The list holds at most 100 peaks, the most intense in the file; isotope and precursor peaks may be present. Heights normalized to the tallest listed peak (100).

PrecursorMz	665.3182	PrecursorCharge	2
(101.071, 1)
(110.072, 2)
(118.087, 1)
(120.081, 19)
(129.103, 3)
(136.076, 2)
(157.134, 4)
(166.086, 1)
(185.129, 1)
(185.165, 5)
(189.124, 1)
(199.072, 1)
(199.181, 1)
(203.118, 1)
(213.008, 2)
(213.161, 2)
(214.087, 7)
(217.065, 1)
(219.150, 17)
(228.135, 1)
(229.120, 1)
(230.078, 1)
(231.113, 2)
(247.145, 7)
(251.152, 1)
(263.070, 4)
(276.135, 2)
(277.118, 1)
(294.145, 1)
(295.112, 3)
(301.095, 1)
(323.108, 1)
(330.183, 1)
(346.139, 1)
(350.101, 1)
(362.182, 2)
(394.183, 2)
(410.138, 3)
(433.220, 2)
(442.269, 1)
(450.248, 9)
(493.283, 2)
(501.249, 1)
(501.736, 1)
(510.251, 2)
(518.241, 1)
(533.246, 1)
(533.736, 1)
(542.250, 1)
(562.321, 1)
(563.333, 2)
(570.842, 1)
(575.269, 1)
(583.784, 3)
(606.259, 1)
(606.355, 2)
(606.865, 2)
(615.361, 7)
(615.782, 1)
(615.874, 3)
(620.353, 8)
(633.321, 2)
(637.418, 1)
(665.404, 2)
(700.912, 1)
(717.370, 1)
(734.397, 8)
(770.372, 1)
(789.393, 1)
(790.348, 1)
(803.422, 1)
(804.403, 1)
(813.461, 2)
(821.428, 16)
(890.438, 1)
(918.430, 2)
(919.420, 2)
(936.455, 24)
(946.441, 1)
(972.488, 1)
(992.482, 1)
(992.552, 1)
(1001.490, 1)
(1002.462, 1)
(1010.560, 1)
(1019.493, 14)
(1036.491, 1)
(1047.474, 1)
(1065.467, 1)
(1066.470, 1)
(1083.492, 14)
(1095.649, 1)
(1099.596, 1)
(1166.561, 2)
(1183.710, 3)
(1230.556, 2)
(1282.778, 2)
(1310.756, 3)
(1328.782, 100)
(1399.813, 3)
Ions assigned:
101.071 Q immonium
120.081 F immonium
166.086 y1
219.150 a2
247.145 b2
263.070 internal M[Oxidation]D
276.135 y2-H2O
277.118 y2-NH3
294.145 y2
295.112 internal FM[Oxidation]
330.183 b3-CH4SO
350.101 internal M[Oxidation]DS
394.183 b3
410.138 internal FM[Oxidation]D
433.220 y3-NH3
450.248 y3
510.251 y9-CH4SO++
533.246 y9-H2O++
533.736 y9-NH3++
542.250 y9++
563.333 y4
583.784 y10-CH4SO++
615.782 y10++
620.353 y5
633.321 precursor-CH4SO++
717.370 y6-NH3
734.397 y6
803.422 y7-H2O
804.403 y7-NH3
821.428 y7
936.455 y8
972.488 b9-CH4SO
1019.493 y9-CH4SO
1036.491 b9
1083.492 y9
1166.561 y10-CH4SO
1230.556 y10
Peptide call: VFM[Oxidation]DSNGIRQF (high, 99%)
Modifications: oxidation on M3
Theoretical neutral mass: 1328.6183 Da
Precursor mass error: +2.6 ppm
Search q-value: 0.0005
Source protein: Tectonic-3 (TCTN3, Q6NUS6)
Residues: 150-160

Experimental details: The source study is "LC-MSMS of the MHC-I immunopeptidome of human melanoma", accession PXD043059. Sampled organism(s): Homo sapiens. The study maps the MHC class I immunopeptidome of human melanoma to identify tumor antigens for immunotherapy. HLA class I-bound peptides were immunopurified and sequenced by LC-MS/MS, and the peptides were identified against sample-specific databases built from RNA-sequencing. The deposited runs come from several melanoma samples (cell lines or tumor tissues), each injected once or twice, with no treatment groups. The sample: extract: MHC class I immunoprecipitated peptides. The peptides were measured without protease digestion. MS/MS acquired on orbitrap.